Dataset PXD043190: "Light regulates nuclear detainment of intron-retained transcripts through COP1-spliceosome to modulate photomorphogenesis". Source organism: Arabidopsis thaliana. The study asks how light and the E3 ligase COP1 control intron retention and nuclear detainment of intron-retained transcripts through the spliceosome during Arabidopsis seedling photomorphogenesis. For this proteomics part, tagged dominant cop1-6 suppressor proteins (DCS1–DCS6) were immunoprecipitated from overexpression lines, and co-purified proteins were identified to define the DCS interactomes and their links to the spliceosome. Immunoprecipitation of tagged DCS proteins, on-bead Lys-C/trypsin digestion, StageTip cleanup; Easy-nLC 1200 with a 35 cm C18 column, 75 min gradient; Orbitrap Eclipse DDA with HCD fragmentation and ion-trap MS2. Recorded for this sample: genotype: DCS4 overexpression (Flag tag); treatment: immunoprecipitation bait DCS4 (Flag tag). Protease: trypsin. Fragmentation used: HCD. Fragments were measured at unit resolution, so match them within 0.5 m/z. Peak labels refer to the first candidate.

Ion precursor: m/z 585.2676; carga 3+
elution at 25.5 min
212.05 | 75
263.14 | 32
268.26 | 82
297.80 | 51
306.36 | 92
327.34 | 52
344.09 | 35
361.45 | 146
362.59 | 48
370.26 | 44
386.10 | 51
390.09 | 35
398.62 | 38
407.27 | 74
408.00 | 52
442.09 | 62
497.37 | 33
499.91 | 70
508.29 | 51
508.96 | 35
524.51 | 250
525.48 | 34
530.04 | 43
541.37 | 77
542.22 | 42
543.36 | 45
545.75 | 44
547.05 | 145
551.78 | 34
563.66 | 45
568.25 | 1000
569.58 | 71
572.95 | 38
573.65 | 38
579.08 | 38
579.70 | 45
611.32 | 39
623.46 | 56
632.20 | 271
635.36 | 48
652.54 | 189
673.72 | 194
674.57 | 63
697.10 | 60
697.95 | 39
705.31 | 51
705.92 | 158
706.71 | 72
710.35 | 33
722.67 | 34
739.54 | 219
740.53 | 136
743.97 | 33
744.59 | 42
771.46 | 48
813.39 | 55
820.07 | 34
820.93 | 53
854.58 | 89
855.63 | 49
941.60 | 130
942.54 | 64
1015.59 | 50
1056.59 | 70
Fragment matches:
mz,ion
361.45,y2
524.51,y3
652.54,y4
739.54,y5
854.58,y6
941.60,y7
1056.59,y8
306.36,b5^2
1015.59,b9
268.26,b2-17
362.59,y2 M+1
525.48,y3 M+1
740.53,y5 M+1
855.63,y6 M+1
942.54,y7 M+1
First choice: KRPNDSDSDSQYWR (0.99)
PTMs: none
Formula: C73H108N24O27
Share of listed intensity explained: 30%
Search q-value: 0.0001
Precursor neutral mass: 1752.781 Da
Stretches of unproven order: K1-D5, W13-R14